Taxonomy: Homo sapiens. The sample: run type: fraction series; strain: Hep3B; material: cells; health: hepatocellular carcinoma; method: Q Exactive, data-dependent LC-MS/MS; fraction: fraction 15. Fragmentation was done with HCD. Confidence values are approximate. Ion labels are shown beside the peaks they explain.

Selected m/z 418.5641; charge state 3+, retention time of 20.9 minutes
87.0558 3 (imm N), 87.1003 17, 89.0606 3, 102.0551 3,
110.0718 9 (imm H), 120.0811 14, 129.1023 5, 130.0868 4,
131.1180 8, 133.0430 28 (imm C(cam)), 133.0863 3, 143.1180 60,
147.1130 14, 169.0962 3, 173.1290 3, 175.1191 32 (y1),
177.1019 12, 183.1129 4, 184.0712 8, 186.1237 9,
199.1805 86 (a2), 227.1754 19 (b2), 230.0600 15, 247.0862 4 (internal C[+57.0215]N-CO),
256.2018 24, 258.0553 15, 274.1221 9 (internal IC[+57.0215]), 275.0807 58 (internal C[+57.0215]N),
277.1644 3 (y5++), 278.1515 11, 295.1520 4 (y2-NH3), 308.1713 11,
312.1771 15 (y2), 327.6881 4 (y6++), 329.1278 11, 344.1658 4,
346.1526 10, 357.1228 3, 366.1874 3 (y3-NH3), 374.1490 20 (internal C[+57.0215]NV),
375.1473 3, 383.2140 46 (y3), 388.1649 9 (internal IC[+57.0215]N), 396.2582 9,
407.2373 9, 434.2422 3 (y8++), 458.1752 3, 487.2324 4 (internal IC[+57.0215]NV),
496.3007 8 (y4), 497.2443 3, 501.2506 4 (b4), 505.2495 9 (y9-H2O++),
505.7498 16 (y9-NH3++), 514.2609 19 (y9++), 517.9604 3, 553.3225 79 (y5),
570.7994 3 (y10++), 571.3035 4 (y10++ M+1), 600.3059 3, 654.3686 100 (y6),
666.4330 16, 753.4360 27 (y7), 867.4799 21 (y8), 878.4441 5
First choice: IIC[+57.0215]NVTGIAHR, probability 99%
Modifications: carbamidomethylation on C3 | Elemental formula: C53H92N18O15S | Theoretical neutral mass: 1252.6710 Da | Protein's organism: Homo sapiens | Observed mass: 1252.670 Da